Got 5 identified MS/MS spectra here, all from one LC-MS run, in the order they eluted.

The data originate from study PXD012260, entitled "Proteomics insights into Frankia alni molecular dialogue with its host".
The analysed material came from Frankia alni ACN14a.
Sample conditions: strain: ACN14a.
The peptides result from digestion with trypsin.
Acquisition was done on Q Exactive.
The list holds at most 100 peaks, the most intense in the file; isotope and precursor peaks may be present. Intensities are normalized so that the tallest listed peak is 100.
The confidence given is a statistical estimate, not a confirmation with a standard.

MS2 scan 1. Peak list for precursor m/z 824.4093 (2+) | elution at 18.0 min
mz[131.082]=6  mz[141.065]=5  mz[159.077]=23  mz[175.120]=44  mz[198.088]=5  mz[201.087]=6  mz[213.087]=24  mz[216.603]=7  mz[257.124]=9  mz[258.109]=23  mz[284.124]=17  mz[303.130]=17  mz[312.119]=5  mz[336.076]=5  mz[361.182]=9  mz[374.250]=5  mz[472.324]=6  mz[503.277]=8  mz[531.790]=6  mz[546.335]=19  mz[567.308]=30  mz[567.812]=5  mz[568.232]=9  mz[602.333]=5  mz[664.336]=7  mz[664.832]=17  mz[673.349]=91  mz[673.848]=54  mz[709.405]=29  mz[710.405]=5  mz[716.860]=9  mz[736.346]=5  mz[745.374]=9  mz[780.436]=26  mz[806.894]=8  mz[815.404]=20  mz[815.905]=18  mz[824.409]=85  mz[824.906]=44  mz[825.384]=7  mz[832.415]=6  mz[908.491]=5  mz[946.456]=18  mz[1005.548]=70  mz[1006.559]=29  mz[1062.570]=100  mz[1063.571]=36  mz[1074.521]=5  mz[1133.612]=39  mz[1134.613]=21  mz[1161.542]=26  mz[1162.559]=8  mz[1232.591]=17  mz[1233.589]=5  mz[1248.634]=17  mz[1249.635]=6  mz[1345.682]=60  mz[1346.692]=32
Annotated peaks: [(175.120, "y1+ +R"), (374.250, "y3+ +AK"), (546.335, "y5+ +TA"), (709.405, "y6+ +Y"), (780.436, "y7+ +A"), (908.491, "y8+ +Q"), (1005.548, "y9+ +P"), (503.277, "y9++"), (1062.570, "y10+ +G"), (531.790, "y10++"), (1133.612, "y11+ +A"), (567.308, "y11++"), (1248.634, "y12+ +D"), (1345.682, "y13+ +P"), (673.349, "y13++"), (716.860, "y14++ +S"), (745.374, "y15++ +G"), (159.077, "b2+ +GT"), (303.130, "b4+ +GS"), (664.336, "y13-H2O++"), (664.832, "y13-NH3++"), (141.065, "b2-H2O+"), (198.088, "b3-H2O+"), (568.232, "b7-H2O+"), (131.082, "a2+"), (815.404, "p-H2O++"), (824.409, "p++"), (213.087, "int PD"), (284.124, "int PDA"), (567.812, "y11++ M+1"), (673.848, "y13++ M+1"), (710.405, "y6+ M+1"), (815.905, "p-H2O++ M+1"), (824.906, "p++ M+1"), (1006.559, "y9+ M+1"), (1063.571, "y10+ M+1"), (1134.613, "y11+ M+1"), (1249.635, "y12+ M+1"), (1346.692, "y13+ M+1")]
Leading candidate: GTGSPDAGPQAYTAAKR
Estimated confidence: very high, 99%
Matched intensity: 85%
Organism: Frankia alni
Measured neutral mass: 1646.804 Da
Order not shown by the fragments: G1-T2, T13-A14, A15-K16

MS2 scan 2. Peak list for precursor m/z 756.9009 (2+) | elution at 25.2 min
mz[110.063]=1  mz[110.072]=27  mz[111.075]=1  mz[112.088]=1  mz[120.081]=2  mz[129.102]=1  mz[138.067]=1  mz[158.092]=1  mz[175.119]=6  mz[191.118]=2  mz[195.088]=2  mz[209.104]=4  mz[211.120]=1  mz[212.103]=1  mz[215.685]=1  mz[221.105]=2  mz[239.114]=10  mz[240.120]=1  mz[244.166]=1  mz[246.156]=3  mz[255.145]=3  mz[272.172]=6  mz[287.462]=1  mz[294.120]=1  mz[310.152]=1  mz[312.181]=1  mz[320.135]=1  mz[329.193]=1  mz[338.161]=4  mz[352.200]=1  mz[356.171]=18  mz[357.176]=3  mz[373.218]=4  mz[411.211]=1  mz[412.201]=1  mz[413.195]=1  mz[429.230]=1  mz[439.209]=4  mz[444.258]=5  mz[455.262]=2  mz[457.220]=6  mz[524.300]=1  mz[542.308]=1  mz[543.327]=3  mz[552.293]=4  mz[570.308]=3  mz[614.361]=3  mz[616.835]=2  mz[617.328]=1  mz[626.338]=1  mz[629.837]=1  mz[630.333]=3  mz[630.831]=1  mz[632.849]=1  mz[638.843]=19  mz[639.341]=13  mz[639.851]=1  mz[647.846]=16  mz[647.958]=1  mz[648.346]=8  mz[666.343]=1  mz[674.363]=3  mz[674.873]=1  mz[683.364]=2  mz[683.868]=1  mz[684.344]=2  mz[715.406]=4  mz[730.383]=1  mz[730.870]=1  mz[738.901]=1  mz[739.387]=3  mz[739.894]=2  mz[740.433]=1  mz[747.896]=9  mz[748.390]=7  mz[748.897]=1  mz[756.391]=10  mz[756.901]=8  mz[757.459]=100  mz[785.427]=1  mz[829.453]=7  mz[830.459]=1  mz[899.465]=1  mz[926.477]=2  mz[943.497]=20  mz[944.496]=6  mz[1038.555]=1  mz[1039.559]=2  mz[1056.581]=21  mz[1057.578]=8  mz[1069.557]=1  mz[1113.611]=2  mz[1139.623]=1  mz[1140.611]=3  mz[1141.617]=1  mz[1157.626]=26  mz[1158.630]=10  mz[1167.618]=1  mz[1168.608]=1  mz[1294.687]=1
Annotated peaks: [(175.119, "y1+ +R"), (272.172, "y2+ +P"), (373.218, "y3+ +T"), (444.258, "y4+ +A"), (543.327, "y5+ +V"), (614.361, "y6+ +A"), (715.406, "y7+ +T"), (829.453, "y8+ +N"), (943.497, "y9+ +N"), (1056.581, "y10+ +L"), (1157.626, "y11+ +T"), (1294.687, "y12+ +H"), (647.846, "y12++"), (683.364, "y13++ +A"), (356.171, "b3+ +FAH"), (457.220, "b4+ +T"), (570.308, "b5+ +L"), (684.344, "b6+ +N"), (158.092, "y1-NH3+"), (255.145, "y2-NH3+"), (926.477, "y9-NH3+"), (1039.559, "y10-NH3+"), (1139.623, "y11-H2O+"), (1140.611, "y11-NH3+"), (638.843, "y12-H2O++"), (674.363, "y13-H2O++"), (338.161, "b3-H2O+"), (439.209, "b4-H2O+"), (552.293, "b5-H2O+"), (666.343, "b6-H2O+"), (191.118, "a2+"), (542.308, "a5+"), (747.896, "p-H2O++"), (756.901, "p++"), (209.104, "int AH"), (211.120, "int HT-CO"), (221.105, "int HT-H2O"), (239.114, "int HT"), (310.152, "int AHT"), (352.200, "int HTL"), (110.072, "Imm-H"), (112.088, "Imm-R-NH3"), (120.081, "Imm-F"), (111.075, "Imm-H M+1"), (240.120, "int HT M+1"), (357.176, "b3+ M+1"), (639.341, "y12-H2O++ M+1"), (648.346, "y12++ M+1"), (683.868, "y13++ M+1"), (830.459, "y8+ M+1"), (944.496, "y9+ M+1"), (1057.578, "y10+ M+1"), (1141.617, "y11-NH3+ M+1"), (1158.630, "y11+ M+1")]
Leading candidate: FAHTLNNTAVATPR
Estimated confidence: very high, 99%
Matched intensity: 66%
Organism: Frankia alni
Measured neutral mass: 1511.787 Da
Order not shown by the fragments: none

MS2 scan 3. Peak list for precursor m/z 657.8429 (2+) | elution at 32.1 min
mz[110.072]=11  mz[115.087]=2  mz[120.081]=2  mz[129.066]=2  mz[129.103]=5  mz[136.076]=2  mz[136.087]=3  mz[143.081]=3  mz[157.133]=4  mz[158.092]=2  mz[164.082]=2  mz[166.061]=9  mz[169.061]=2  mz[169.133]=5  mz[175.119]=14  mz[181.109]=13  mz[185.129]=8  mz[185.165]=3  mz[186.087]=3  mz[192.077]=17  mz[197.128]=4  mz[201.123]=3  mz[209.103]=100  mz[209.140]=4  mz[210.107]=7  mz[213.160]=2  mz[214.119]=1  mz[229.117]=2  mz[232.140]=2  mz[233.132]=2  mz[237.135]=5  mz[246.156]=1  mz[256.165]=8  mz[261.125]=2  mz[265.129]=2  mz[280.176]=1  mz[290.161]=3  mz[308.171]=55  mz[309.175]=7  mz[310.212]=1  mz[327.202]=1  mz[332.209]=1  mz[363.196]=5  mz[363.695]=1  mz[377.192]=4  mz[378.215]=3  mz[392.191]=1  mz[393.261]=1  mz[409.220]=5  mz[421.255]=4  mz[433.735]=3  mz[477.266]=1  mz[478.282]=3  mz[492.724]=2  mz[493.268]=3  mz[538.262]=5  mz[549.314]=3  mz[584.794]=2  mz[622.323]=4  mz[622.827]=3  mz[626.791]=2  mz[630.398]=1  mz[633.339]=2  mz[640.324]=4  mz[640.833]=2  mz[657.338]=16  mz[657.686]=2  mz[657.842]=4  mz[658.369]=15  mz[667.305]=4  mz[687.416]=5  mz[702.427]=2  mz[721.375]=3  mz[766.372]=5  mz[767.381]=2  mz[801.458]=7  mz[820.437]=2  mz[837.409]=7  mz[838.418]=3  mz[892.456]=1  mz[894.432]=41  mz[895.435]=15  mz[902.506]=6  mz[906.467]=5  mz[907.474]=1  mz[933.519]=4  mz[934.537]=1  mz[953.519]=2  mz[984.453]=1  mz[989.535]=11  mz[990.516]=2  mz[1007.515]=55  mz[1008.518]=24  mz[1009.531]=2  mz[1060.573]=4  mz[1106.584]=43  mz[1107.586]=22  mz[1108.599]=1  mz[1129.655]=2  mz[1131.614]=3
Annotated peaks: [(175.119, "y1+ +R"), (246.156, "y2+ +A"), (409.220, "y3+ +Y"), (538.262, "y4+ +E"), (667.305, "y5+ +E"), (766.372, "y6+ +V"), (837.409, "y7+ +A"), (894.432, "y8+ +G"), (1007.515, "y9+ +L"), (1106.584, "y10+ +V"), (622.323, "y11++ +H"), (209.103, "b2+ +AH"), (308.171, "b3+ +V"), (421.255, "b4+ +L"), (478.282, "b5+ +G"), (549.314, "b6+ +A"), (906.467, "b9+ +VEE"), (158.092, "y1-NH3+"), (392.191, "y3-NH3+"), (290.161, "b3-H2O+"), (181.109, "a2+"), (280.176, "a3+"), (393.261, "a4+"), (657.842, "p++"), (129.066, "int GA"), (185.165, "int VL-CO"), (201.123, "int VE-CO"), (209.140, "int HV-CO"), (213.160, "int VL"), (229.117, "int VE"), (237.135, "int HV"), (110.072, "Imm-H"), (136.076, "Imm-Y"), (210.107, "b2+ M+1"), (309.175, "b3+ M+1"), (622.827, "y11++ M+1"), (767.381, "y6+ M+1"), (838.418, "y7+ M+1"), (895.435, "y8+ M+1"), (907.474, "b9+ M+1"), (1008.518, "y9+ M+1"), (1107.586, "y10+ M+1"), (1108.599, "y10+ M+2")]
Leading candidate: AHVLGAVEEYAR
Estimated confidence: very high, 99%
Matched intensity: 70%
Organism: Frankia alni
Measured neutral mass: 1313.671 Da
Order not shown by the fragments: none

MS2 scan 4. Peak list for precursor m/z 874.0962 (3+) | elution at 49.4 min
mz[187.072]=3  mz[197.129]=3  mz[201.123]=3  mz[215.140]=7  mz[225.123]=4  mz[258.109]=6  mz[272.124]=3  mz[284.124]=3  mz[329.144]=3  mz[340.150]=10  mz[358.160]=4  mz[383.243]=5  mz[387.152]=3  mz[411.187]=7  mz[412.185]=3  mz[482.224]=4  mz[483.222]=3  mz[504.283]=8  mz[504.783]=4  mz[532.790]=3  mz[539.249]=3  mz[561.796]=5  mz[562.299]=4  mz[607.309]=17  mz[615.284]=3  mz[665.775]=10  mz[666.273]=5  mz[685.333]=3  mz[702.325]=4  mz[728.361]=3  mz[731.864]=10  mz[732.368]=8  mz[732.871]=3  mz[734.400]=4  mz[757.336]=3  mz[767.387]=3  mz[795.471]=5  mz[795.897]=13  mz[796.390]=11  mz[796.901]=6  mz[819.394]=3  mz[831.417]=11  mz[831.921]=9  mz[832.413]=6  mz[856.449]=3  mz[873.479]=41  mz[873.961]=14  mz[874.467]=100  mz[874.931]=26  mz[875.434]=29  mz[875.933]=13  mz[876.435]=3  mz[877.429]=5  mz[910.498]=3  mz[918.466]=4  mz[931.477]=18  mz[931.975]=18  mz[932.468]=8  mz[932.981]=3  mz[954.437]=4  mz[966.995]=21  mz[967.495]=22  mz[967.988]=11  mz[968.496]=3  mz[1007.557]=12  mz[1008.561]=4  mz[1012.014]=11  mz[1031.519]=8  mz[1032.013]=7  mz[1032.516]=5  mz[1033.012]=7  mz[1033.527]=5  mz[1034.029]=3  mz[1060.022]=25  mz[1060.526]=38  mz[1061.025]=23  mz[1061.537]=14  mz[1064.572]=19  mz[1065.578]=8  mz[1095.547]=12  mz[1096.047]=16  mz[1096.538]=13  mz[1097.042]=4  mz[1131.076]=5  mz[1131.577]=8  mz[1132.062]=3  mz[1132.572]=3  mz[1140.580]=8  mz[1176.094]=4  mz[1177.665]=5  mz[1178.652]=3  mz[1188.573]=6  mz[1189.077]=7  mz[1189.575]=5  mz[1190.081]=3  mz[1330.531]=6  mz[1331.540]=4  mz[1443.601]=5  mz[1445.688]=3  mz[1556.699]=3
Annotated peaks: [(383.243, "y3+ +HVK"), (795.471, "y7+"), (910.498, "y8+ +D"), (1007.557, "y9+ +P"), (504.283, "y9++"), (1064.572, "y10+ +G"), (532.790, "y10++"), (1177.665, "y11+ +L"), (954.437, "b9+"), (1330.531, "b12+ +TC(+57.02)D"), (665.775, "b12++"), (1443.601, "b13+ +L"), (1556.699, "b14+ +L"), (504.783, "y9++ M+1"), (666.273, "b12++ M+1"), (1008.561, "y9+ M+1"), (1065.578, "y10+ M+1"), (1331.540, "b12+ M+1")]
Leading candidate: SPTHPTGFETC(+57.02)DLLGPDGELIHVK
Estimated confidence: very high, 99%
Matched intensity: 12%
Organism: Frankia alni
Measured neutral mass: 2619.267 Da
Order not shown by the fragments: S1-E9, T10-D12, G18-I21, H22-K24

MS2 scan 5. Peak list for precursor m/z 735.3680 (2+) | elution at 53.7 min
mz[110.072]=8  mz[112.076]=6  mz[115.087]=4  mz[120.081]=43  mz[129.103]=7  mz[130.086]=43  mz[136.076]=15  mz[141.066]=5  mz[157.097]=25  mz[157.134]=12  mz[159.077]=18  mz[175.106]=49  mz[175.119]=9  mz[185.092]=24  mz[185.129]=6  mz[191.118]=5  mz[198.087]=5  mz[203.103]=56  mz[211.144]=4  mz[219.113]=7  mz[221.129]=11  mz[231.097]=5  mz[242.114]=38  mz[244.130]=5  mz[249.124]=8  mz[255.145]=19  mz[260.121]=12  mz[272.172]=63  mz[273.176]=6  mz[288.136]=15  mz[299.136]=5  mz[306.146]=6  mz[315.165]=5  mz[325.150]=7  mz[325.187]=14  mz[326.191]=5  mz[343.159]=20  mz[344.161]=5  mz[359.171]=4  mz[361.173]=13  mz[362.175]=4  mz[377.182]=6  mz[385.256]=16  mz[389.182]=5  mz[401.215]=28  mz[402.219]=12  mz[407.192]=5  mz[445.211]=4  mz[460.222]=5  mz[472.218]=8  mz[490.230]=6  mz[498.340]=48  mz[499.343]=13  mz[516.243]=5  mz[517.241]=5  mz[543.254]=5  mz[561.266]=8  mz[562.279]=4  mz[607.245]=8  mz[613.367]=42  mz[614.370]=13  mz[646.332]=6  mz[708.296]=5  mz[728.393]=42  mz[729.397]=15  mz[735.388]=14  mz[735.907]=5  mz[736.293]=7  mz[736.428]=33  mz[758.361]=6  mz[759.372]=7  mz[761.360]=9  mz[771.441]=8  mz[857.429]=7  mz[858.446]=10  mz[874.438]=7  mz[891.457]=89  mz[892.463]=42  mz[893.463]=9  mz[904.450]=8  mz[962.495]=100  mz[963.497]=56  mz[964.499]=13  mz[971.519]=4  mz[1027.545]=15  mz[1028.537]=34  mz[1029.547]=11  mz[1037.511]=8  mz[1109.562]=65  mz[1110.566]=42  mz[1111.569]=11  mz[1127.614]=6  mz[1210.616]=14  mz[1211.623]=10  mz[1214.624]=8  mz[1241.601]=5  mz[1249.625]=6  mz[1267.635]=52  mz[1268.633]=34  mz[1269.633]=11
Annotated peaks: [(175.119, "y1+ +R"), (272.172, "y2+ +P"), (385.256, "y3+ +L"), (498.340, "y4+ +L"), (613.367, "y5+ +D"), (728.393, "y6+ +D"), (891.457, "y7+ +Y"), (962.495, "y8+ +A"), (1109.562, "y9+ +F"), (1210.616, "y10+ +T"), (1267.635, "y11+ +G"), (203.103, "b2+ +TT"), (260.121, "b3+ +G"), (361.173, "b4+ +T"), (255.145, "y2-NH3+"), (874.438, "y7-NH3+"), (1249.625, "y11-H2O+"), (185.092, "b2-H2O+"), (242.114, "b3-H2O+"), (343.159, "b4-H2O+"), (490.230, "b5-H2O+"), (561.266, "b6-H2O+"), (175.106, "a2+"), (141.066, "int TG-H2O"), (159.077, "int TG"), (191.118, "int FA-CO"), (211.144, "int LP"), (219.113, "int FA"), (221.129, "int TF-CO"), (249.124, "int TF"), (288.136, "int GTF-H2O"), (306.146, "int GTF"), (377.182, "int GTFA"), (407.192, "int TGTF"), (120.081, "Imm-F"), (136.076, "Imm-Y"), (273.176, "y2+ M+1"), (344.161, "b4-H2O+ M+1"), (362.175, "b4+ M+1"), (499.343, "y4+ M+1"), (614.370, "y5+ M+1"), (729.397, "y6+ M+1"), (892.463, "y7+ M+1"), (893.463, "y7+ M+2"), (963.497, "y8+ M+1"), (964.499, "y8+ M+2"), (1110.566, "y9+ M+1"), (1111.569, "y9+ M+2"), (1211.623, "y10+ M+1"), (1268.633, "y11+ M+1"), (1269.633, "y11+ M+2")]
Leading candidate: TTGTFAYDDLLPR
Estimated confidence: very high, 99%
Matched intensity: 72%
Organism: Frankia alni
Measured neutral mass: 1468.721 Da
Order not shown by the fragments: none